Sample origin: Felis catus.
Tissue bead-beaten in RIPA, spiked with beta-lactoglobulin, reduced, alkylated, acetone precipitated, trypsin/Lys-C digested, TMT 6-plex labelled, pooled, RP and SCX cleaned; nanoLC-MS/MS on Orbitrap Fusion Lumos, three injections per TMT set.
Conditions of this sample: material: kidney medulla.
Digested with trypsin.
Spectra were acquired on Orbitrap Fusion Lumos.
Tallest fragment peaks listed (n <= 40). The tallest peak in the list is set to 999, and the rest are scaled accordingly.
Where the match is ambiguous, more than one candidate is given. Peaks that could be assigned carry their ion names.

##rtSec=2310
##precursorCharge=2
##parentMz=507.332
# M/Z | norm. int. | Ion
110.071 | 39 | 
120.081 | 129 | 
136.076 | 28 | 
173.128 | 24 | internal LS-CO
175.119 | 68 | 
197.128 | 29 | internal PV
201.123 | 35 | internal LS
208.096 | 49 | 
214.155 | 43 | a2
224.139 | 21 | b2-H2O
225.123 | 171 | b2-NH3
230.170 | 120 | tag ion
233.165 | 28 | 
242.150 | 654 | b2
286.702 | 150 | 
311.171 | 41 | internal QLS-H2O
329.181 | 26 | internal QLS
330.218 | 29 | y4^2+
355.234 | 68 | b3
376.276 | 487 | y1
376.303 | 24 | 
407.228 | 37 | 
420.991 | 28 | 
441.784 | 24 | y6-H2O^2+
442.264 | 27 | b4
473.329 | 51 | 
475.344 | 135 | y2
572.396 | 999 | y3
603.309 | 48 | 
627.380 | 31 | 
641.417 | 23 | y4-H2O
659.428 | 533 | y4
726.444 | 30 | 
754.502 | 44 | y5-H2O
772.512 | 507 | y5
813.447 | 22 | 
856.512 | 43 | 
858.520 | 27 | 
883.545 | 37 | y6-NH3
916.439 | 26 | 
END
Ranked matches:
- LQLSPVK[+229.1629]	99%
Mods: a TMT 6/10/11-plex tag on K7; Elemental formula: C44[13C]4H85N10[15N]O12; Cleavages seen: 5 of 6; Protein's organism: Felis catus; Residues whose order the peaks leave open: L1-Q2